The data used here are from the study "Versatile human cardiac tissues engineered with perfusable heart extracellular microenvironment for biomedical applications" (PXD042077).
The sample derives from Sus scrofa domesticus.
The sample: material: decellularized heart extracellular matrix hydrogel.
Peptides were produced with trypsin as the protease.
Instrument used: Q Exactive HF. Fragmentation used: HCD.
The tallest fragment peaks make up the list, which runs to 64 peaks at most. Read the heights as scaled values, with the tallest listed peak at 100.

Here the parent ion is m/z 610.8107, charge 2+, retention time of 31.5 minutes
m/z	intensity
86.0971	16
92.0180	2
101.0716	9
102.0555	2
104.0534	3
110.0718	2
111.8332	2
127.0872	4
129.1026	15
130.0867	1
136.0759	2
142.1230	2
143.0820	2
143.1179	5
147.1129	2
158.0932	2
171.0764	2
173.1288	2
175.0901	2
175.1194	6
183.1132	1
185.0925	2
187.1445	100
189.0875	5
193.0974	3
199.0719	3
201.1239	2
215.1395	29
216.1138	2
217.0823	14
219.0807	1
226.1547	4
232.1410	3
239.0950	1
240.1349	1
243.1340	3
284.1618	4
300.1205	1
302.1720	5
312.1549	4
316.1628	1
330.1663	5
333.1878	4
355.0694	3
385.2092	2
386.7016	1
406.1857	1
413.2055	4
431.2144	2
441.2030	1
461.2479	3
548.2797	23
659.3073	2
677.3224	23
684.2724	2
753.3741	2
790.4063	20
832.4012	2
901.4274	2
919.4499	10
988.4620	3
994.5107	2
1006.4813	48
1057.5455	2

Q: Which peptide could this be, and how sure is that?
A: TLSELESQTGR
Certainty: 99%

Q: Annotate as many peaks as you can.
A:
- y1+, 175.1194
- y2+, 232.1410
- y3+, 333.1878
- y4+, 461.2479
- y5+, 548.2797
- y6+, 677.3224
- y7+, 790.4063
- y8+, 919.4499
- y9+, 1006.4813
- b2+, 215.1395
- b3+, 302.1720
- b4+, 431.2144
- y1-NH3+, 158.0932
- y3-NH3+, 316.1628
- y6-H2O+, 659.3073
- y7-H2O++, 386.7016
- y9-H2O+, 988.4620
- b3-H2O+, 284.1618
- b4-H2O+, 413.2055
- a2+, 187.1445
- int(LS-CO), 173.1288
- int(LS-H2O), 183.1132
- int(SE-CO), 189.0875
- int(SE-H2O), 199.0719
- int(LS), 201.1239
- int(SE), 217.0823
- int(EL), 243.1340
- int(LSE-H2O), 312.1549
- int(LSE), 330.1663
- imm L/I, 86.0971
- imm Q, 101.0716
- imm E, 102.0555

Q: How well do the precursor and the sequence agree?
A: Theoretical m/z = 610.8095, thus error = +2.0 ppm.

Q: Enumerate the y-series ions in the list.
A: y1, y2, y3, y4, y5, y6, y7, y8 and y9.